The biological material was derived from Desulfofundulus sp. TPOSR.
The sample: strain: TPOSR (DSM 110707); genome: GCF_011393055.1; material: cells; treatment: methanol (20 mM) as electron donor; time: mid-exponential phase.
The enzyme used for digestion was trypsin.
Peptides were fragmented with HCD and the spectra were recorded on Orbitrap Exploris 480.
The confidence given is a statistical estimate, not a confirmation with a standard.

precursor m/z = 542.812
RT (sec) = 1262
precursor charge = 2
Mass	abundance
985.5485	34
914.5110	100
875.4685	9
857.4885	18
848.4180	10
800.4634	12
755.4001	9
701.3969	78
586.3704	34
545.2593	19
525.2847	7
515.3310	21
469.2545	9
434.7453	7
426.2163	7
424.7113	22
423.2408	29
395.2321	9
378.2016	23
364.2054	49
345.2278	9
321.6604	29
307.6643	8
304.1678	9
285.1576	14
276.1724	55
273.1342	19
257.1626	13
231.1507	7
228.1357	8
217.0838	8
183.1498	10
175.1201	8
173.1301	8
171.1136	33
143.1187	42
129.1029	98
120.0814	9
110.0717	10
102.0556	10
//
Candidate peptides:
* VAGGVDAGLGIR: 99%
Elemental formula: C46H81N15O15 | Bonds covered: 9 of 11 | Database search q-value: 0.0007 | Order not shown by the fragments: G8-L9, G10-I11
Assignments: y_1 = 175.1201, y_3 = 345.2278, y_5 = 515.3310, y_6 = 586.3704, y_7 = 701.3969, y_8 = 800.4634, y_9 = 857.4885, y_10 = 914.5110, y_11 = 985.5485, b_2 = 171.1136, b_3 = 228.1357, b_4 = 285.1576, a_2 = 143.1187, a_4 = 257.1626